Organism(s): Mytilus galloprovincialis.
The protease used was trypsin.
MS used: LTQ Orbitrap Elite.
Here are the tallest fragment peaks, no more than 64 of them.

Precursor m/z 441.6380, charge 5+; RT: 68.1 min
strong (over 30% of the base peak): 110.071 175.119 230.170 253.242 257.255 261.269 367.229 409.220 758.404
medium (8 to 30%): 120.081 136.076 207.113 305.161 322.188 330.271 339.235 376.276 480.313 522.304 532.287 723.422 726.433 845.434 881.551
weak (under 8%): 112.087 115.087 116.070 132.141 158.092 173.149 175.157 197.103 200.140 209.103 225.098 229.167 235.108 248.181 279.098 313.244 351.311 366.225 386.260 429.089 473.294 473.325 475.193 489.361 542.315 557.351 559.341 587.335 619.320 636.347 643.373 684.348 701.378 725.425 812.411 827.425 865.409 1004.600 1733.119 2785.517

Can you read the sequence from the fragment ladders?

The 5+ precursor at m/z 441.6380 corresponds to a neutral mass of 2203.154 Da.

From a start of water plus a proton (19.018), the y ions read from the C-terminal end:
y1 175.119: +156.101 = R
y2 322.188: +147.069 = F
y3 409.220: +87.032 = S
y4 522.304: +113.084 = L/I
y5 636.347: +114.043 = N
y7 865.409: +229.062 = a gap, perhaps D + N
Last y ion to MH+: 1338.75 = a gap that this step does not resolve

The b-ion series, read from the N-terminus, with a start of 1.007 (one proton):
b1 367.229: +366.222 = H with the terminal +229.16
b2 480.313: +113.084 = L/I
b3 643.373: +163.060 = Y
b4 758.404: +115.031 = D
b5 845.434: +87.030 = S

b 845.434 plus y 865.409 differs from the neutral mass plus two protons by 494.33 = a gap, perhaps H + K(+229.16)

Putting the steps together: [TMT6plex]-HLYDS<494.33><229.062>NLSFR. This is not a full sequence. Any L could be I.

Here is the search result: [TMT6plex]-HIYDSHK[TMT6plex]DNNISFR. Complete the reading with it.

HK[TMT6plex] accounts for the 494.33 gap (calc. 494.317).
DN accounts for the 229.062 gap (calc. 229.070).
Calculated mass 2203.154 Da; observed 2203.154 Da.

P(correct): 99%
Interpreted peaks: intact tag 230.170; y3 409.220; b1 367.229; immonium H 110.071; y1 175.119; b4 758.404; immonium Y 136.076; int SF-CO 207.113; b2 480.313; y2 322.188; a1 339.235; b5 845.434; immonium F 120.081; y4 522.304; y2-NH3 305.161; y1-NH3 158.092; int SH 225.098; int SH-CO 197.103; int K[TMT6plex]D 473.294; int K[TMT6plex]DN 587.335; int SF 235.108; immonium R-NH3 112.087; y5 636.347; int K[TMT6plex]DNN 701.378; b5-H2O 827.425; int YD 279.098; y7 865.409; b3 643.373; y5-NH3 619.320